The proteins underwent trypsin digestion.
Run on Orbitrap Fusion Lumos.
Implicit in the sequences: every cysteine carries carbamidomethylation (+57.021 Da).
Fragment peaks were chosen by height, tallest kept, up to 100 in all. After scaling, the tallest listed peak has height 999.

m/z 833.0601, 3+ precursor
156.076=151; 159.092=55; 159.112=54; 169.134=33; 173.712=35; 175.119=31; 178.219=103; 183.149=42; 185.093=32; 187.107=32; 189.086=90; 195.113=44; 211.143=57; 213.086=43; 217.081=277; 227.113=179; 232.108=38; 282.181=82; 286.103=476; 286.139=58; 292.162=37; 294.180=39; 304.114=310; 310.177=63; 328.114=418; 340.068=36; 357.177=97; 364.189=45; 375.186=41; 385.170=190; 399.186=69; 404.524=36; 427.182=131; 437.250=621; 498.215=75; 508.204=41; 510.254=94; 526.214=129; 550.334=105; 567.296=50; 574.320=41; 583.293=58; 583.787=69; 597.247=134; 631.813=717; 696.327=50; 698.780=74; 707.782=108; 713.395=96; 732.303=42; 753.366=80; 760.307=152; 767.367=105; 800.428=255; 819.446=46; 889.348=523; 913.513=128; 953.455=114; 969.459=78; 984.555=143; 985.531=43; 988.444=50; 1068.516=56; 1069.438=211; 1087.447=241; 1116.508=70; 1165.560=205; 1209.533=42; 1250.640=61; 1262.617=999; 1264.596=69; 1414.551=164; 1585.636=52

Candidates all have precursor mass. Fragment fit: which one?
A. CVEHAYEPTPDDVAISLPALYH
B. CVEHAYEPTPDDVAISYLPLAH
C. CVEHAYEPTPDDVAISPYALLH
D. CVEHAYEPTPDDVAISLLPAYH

B.

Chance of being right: 99%
Ion assignments: y4+ (437.250); b7+ (889.348); int(PDD) (328.114); y7+ (800.428); b9+ (1087.447); b9-H2O+ (1069.438); y2+ (227.113); b12+ (1414.551); b6+ (760.307); y1+ (156.076); y9+ (984.555); b5+ (597.247); int(PDDV) (427.182); int(PTPDD) (526.214); y8+ (913.513); b12++ (707.782); y5+ (550.334); y6+ (713.395); int(PLA) (282.181); int(PDDVA) (498.215); b12-H2O++ (698.780); int(DVA) (286.139); int(ISY) (364.189); a2+ (232.108)